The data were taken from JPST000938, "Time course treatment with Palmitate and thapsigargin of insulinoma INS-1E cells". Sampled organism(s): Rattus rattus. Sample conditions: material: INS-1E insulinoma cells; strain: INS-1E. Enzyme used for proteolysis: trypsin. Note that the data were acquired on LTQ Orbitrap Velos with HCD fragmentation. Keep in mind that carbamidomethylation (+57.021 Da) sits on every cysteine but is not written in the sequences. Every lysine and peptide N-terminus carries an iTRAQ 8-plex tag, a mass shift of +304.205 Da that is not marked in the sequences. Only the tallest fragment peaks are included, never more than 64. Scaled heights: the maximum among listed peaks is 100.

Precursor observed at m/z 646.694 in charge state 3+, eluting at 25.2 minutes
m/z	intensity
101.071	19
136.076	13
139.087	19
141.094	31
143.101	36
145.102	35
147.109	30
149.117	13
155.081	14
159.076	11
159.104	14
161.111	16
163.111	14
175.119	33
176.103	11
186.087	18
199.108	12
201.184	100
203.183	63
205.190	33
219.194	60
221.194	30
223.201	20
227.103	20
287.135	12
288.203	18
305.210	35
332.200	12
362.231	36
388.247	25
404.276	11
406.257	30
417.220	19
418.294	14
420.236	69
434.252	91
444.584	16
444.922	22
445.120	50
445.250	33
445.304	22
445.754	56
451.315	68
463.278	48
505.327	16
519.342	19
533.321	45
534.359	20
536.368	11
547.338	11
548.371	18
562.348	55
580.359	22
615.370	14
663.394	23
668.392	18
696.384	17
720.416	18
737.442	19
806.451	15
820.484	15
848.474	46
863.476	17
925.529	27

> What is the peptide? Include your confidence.
GTVTGQVQGPEEK
Reliability: near certain, 99%

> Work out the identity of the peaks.
451.315: y1, 562.348: b3, 463.278: b2, 848.474: b6, 362.231: b1, 305.210: intact tag, 663.394: b4, 580.359: y2, 534.359: a3, 101.071: immonium Q, 720.416: b5, 863.476: y5, 806.451: y4, 820.484: a6, 287.135: int. TGQ